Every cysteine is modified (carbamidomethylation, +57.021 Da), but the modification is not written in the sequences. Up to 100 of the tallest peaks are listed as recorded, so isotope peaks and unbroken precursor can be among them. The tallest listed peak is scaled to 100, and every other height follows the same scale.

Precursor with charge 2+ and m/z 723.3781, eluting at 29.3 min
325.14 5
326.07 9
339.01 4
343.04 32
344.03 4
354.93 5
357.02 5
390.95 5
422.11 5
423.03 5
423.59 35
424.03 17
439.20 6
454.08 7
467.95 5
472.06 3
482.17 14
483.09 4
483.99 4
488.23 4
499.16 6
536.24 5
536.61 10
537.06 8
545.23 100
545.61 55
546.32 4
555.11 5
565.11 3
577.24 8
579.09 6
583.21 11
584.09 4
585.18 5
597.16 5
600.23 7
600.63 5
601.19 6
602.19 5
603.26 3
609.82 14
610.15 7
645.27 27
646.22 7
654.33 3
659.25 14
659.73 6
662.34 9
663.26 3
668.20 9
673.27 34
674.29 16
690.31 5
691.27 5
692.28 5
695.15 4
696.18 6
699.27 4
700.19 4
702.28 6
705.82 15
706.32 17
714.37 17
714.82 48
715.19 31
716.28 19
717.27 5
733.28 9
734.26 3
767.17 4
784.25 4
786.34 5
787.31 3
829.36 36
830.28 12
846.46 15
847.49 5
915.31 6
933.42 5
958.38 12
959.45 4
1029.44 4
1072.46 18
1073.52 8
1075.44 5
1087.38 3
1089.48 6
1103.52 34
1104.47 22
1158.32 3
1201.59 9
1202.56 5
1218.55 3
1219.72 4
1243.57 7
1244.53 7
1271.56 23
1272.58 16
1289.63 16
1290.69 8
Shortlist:
1. GAVENEIAYRPAR - confident
Calculated mass: 1444.7423 Da
Precursor error: -0.4 ppm
Matched intensity: 51%
Bond coverage: 9 of 12
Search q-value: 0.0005
Order not shown by the fragments: G1-A2, N5-E6, P11-A12
Peak annotations:
y3-H2O+: 325.14
y3-NH3+: 326.07
y3+: 343.04
b4+: 357.02
y7++: 423.59
b5-NH3+: 454.08
y4-NH3+: 482.17
y4-NH3+ isotope: 483.09
y4+: 499.16
y9++: 545.23
b6-NH3+: 583.21
b6-NH3+ isotope: 584.09
b6+: 600.23
y10++: 609.82
y5-NH3+: 645.27
y5-NH3+ isotope: 646.22
y11++: 659.25
y5+: 662.34
y5+ isotope: 663.26
b7-NH3+: 696.18
precursor-H2O++: 714.37
precursor-NH3++: 715.19
y6+: 733.28
y6+ isotope: 734.26
b8+: 784.25
y7+: 846.46
y7+ isotope: 847.49
y8-NH3+: 958.38
y8-NH3+ isotope: 959.45
y9-NH3+: 1072.46
y9-NH3+ isotope: 1073.52
y9+: 1089.48
b10+: 1103.52
b10+ isotope: 1104.47
y10-NH3+: 1201.59
y10-NH3+ isotope: 1202.56
y10+: 1218.55
b12+: 1271.56
b12+ isotope: 1272.58

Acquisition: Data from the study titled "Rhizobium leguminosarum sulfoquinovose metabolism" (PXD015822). Derived from Rhizobium cf. leguminosarum. The protease used was trypsin. Tandem mass spectra were obtained on LTQ Orbitrap Elite by means of CID fragmentation. Low-resolution MS/MS; allow 0.5 m/z on fragment masses.